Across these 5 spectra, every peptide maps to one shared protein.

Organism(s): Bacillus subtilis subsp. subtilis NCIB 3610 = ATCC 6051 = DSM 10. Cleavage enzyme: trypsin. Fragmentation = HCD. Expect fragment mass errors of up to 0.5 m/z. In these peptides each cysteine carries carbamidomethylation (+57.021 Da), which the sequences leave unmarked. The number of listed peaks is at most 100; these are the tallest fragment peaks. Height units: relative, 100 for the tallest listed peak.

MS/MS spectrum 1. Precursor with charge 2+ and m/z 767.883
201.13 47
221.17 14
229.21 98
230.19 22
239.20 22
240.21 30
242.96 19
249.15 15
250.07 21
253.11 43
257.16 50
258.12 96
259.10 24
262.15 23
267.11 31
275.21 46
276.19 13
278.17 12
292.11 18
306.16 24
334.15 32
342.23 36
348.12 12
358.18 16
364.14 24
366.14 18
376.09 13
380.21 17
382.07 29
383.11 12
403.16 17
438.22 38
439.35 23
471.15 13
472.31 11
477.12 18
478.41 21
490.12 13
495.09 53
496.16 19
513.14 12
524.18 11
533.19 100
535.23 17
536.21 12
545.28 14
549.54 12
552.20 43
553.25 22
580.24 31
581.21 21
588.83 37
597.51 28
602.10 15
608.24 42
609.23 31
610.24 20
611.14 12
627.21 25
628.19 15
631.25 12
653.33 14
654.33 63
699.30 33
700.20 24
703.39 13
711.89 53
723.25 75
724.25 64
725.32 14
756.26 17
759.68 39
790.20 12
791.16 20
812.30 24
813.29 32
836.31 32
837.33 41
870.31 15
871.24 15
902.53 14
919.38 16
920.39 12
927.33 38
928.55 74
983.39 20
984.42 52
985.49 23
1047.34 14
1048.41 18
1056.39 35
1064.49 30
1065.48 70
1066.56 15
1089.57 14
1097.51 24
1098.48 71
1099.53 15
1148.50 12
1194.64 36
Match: IDIEHDLFNYQK - firm, 99%
Annotation: 275.21 = y2; 438.22 = y3; 552.20 = y4; 699.30 = y5; 812.30 = y6; 927.33 = y7; 1064.49 = y8; 597.51 = y9^2+; 229.21 = b2; 342.23 = b3; 471.15 = b4; 608.24 = b5; 723.25 = b6; 836.31 = b7; 983.39 = b8; 1097.51 = b9; 257.16 = y2-H2O; 535.23 = y4-NH3; 201.13 = a2; 759.68 = precursor-NH3^2+

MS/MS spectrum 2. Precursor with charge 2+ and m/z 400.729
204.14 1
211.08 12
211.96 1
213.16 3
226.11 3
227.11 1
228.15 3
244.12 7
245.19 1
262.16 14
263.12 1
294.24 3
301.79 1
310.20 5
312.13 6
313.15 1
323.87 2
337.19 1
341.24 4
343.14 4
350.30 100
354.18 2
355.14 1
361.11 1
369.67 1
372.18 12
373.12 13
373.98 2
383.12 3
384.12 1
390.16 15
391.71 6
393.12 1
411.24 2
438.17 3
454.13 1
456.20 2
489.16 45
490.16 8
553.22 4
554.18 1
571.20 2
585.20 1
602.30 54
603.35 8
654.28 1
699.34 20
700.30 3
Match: TPLVQDK - firm, 99%
Annotation: 262.16 = y2; 390.16 = y3; 489.16 = y4; 602.30 = y5; 699.34 = y6; 350.30 = y6^2+; 312.13 = b3; 411.24 = b4; 244.12 = y2-H2O; 372.18 = y3-H2O; 373.12 = y3-NH3; 294.24 = b3-H2O; 391.71 = precursor-H2O^2+; 373.98 = y3-NH3 13C; 490.16 = y4 13C; 603.35 = y5 13C; 700.30 = y6 13C

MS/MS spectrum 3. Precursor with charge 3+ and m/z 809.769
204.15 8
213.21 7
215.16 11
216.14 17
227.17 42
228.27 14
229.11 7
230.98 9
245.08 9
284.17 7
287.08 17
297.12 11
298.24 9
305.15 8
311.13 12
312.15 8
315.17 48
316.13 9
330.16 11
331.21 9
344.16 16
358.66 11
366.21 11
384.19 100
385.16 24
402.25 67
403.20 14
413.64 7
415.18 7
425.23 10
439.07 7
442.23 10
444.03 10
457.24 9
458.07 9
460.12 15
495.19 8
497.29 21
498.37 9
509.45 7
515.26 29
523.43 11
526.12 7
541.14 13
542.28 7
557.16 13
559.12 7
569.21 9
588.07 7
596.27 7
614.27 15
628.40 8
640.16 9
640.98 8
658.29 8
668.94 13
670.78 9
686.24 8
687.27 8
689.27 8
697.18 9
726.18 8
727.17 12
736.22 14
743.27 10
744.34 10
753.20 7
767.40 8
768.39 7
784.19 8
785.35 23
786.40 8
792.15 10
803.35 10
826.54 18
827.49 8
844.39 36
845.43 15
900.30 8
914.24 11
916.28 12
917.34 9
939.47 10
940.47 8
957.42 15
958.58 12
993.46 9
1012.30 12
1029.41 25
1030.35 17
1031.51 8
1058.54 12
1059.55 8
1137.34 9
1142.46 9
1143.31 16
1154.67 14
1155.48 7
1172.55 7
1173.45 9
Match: LITNDEVEDILNTLTEVLPTGK - firm, 99%
Annotation: 204.15 = y2; 305.15 = y3; 402.25 = y4; 515.26 = y5; 614.27 = y6; 743.27 = y7; 844.39 = y8; 957.42 = y9; 1058.54 = y10; 1172.55 = y11; 993.46 = y18^2+; 227.17 = b2; 442.23 = b4; 557.16 = b5; 686.24 = b6; 785.35 = b7; 1029.41 = b9; 1142.46 = b10; 628.40 = b11^2+; 287.08 = y3-H2O; 497.29 = y5-H2O; 596.27 = y6-H2O; 939.47 = y9-H2O; 425.23 = b4-NH3; 767.40 = b7-H2O; 384.19 = y4-H2O or b7-H2O^2+; 403.20 = y4 13C; 498.37 = y5-H2O 13C; 786.40 = b7 13C; 845.43 = y8 13C; 958.58 = y9 13C; 1030.35 = b9 13C; 1059.55 = y10 13C

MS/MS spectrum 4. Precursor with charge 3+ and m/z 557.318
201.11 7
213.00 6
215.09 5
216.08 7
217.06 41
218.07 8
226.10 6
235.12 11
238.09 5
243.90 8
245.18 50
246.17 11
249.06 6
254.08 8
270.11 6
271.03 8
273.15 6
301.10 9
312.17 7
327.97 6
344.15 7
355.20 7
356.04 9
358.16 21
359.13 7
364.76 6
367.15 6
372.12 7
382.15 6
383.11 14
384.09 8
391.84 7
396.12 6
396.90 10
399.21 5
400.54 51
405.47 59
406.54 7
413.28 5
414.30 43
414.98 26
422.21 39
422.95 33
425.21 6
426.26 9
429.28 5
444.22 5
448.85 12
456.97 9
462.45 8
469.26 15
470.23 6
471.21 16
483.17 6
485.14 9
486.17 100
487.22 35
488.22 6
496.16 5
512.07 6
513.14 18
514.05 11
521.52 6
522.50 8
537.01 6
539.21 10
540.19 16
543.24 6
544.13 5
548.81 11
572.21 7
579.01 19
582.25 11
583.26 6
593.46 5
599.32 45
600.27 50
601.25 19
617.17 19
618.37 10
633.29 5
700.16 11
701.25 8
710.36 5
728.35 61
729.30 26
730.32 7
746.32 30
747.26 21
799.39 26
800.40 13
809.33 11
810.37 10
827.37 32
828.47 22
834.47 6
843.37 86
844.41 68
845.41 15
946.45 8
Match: NREISKVPFLPVDR - firm, 99%
Annotation: 486.17 = y4; 599.32 = y5; 746.32 = y6; 843.37 = y7; 422.21 = y7^2+; 271.03 = b2; 513.14 = b4; 600.27 = b5; 728.35 = b6; 827.37 = b7; 414.30 = b7^2+; 254.08 = b2-NH3; 382.15 = b3-H2O; 383.11 = b3-NH3; 496.16 = b4-NH3; 710.36 = b6-H2O; 582.25 = b5-H2O or y5-NH3; 487.22 = y4 13C; 601.25 = b5 13C

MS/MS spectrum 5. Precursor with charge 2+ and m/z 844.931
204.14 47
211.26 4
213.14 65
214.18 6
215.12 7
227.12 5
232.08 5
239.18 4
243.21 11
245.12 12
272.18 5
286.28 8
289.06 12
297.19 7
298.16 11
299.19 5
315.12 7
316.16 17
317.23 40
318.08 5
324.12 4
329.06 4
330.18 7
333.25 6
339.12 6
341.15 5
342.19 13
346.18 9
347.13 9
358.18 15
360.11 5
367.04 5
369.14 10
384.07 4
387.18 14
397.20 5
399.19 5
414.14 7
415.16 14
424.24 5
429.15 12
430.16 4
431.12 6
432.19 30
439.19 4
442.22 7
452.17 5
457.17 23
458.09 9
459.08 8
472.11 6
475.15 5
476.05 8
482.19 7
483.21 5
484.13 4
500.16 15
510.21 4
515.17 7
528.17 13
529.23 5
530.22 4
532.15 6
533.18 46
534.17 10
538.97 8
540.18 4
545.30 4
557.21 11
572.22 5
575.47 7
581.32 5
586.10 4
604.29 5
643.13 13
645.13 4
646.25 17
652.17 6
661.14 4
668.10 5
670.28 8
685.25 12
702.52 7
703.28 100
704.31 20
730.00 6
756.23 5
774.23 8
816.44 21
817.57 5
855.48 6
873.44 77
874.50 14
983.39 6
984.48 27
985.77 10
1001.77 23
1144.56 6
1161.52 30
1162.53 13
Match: VIEDACQGIGLTDLGK - firm, 99%
Annotation: 204.14 = y2; 317.23 = y3; 432.19 = y4; 533.18 = y5; 646.25 = y6; 703.28 = y7; 816.44 = y8; 873.44 = y9; 1161.52 = y11; 213.14 = b2; 342.19 = b3; 457.17 = b4; 528.17 = b5; 414.14 = y4-H2O; 415.16 = y4-NH3; 685.25 = y7-H2O; 855.48 = y9-H2O; 984.48 = y10-NH3; 1144.56 = y11-NH3; 324.12 = b3-H2O; 439.19 = b4-H2O; 510.21 = b5-H2O; 670.28 = b6-H2O; 429.15 = a4; 500.16 = a5; 458.09 = b4 13C; 529.23 = b5 13C; 534.17 = y5 13C; 704.31 = y7 13C; 817.57 = y8 13C; 874.50 = y9 13C; 1162.53 = y11 13C

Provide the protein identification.
3-oxo-glucose-6-phosphate:glutamate aminotransferase (ntdA, O07566).

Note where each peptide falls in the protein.
IDIEHDLFNYQK (49-60), NREISKVPFLPVDR (61-74), LITNDEVEDILNTLTEVLPTGK (75-96), VIEDACQGIGLTDLGK (219-234), TPLVQDK (388-394).

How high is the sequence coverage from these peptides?
Coverage 16% (71/441 residues).